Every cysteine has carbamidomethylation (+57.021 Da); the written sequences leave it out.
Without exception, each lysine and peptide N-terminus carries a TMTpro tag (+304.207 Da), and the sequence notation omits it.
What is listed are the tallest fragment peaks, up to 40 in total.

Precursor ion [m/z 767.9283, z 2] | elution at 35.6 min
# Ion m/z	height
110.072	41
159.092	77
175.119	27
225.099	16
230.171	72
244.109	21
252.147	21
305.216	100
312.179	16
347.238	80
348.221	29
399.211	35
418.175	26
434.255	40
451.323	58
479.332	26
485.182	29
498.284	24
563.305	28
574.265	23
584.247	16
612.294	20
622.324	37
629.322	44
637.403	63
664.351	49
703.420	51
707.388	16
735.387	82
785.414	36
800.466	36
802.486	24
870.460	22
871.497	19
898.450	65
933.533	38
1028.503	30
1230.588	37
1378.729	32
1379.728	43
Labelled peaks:
  451.32 y1
  637.40 y2
  800.47 y3
  871.50 y4
  434.26 b1
  563.31 b2
  664.35 b3
  735.39 b4
  898.45 b5
  707.39 a4
  870.46 a5
  159.09 immonium W
  305.22 tag ion
Hits: {"EETAYWK": "99%"}
Monoisotopic mass: 1533.8324 Da
Mass error: +6.3 ppm
Bonds covered: 6 of 6
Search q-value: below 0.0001

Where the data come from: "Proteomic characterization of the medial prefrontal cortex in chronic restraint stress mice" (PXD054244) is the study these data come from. Organism: Mus musculus. Conditions of this sample: material: medial prefrontal cortex. Peptides were generated by digestion with trypsin. Tandem mass spectra were obtained on Orbitrap Fusion Lumos.